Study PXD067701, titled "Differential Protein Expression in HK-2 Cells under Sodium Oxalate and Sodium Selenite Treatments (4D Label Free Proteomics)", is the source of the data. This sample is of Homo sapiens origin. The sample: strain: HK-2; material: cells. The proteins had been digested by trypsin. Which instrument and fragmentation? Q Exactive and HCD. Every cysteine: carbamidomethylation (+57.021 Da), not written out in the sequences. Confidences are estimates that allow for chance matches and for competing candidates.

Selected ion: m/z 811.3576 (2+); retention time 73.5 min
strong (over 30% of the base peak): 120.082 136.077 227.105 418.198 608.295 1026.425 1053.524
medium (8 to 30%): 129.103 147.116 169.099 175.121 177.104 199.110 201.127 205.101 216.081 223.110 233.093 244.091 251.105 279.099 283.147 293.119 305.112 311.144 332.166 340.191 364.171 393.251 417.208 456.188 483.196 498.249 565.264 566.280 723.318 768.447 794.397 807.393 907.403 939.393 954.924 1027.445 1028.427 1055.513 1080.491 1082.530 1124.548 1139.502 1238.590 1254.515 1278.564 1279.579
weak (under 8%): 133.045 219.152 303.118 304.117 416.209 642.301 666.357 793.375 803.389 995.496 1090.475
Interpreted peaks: y1 +K (147.116), y3 +GC (364.171), y5 +PF (608.295), y6 +D (723.318), y8 +SE (939.393), y9 +S (1026.425), y10 +L (1139.502), y11 +D (1254.515), b2 +GF (205.101), b4 +YD (483.196), y1-H2O (129.103), a2 (177.104), int(SSE) (304.117), immonium F (120.082), immonium C(cam) (133.045), immonium Y (136.077)
Candidates: {"GFYDLSSEDPFGCK": "99%"}
Mods: only the fixed ones; Precursor error: +14.8 ppm; Matched intensity: 38%; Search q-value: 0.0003; Protein: Laminin subunit beta-1 (LAMB1, P07942); Specificity: one end was not made by the enzyme